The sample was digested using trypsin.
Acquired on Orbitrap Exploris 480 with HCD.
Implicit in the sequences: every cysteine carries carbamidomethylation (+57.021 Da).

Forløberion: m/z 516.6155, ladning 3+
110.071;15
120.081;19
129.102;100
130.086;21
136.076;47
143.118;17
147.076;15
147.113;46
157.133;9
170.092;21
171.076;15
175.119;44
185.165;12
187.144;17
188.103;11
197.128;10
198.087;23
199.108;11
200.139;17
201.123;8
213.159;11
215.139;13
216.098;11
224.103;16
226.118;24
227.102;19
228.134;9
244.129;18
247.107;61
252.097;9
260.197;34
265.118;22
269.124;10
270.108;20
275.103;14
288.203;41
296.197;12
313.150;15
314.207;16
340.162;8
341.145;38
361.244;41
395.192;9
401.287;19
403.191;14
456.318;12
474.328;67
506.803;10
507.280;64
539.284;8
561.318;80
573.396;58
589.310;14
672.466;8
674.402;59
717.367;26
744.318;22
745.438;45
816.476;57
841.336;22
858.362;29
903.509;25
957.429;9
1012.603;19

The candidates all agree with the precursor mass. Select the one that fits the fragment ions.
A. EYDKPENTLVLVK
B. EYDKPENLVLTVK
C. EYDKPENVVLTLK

C, which is EYDKPENVVLTLK. Match counts for b and y ions: 4 for A, 4 for B and 8 for C.

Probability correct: 99%
Assigned peaks: 129.102 -> y(1)-H2O, 130.086 -> y(1)-NH3, 136.076 -> imm Y, 147.113 -> y(1), 260.197 -> y(2), 265.118 -> a(2), 275.103 -> b(2)-H2O, 296.197 -> internal-VLT-H2O, 314.207 -> internal-VLT, 341.145 -> internal-PEN, 361.244 -> y(3), 456.318 -> y(4)-H2O, 474.328 -> y(4), 506.803 -> y(9)++, 539.284 -> internal-PENVV, 573.396 -> y(5), 672.466 -> y(6), 744.318 -> b(6)-H2O, 858.362 -> b(7)-H2O, 957.429 -> b(8)-H2O, 1012.603 -> y(9)
Likely also present: QSAALCLLR, charge 2, m/z 516.29; its peaks: 175.119 -> y(1), 216.098 -> b(2), 288.203 -> y(2), 401.287 -> y(3), 561.318 -> y(4), 674.402 -> y(5), 745.438 -> y(6), 816.476 -> y(7), 903.509 -> y(8)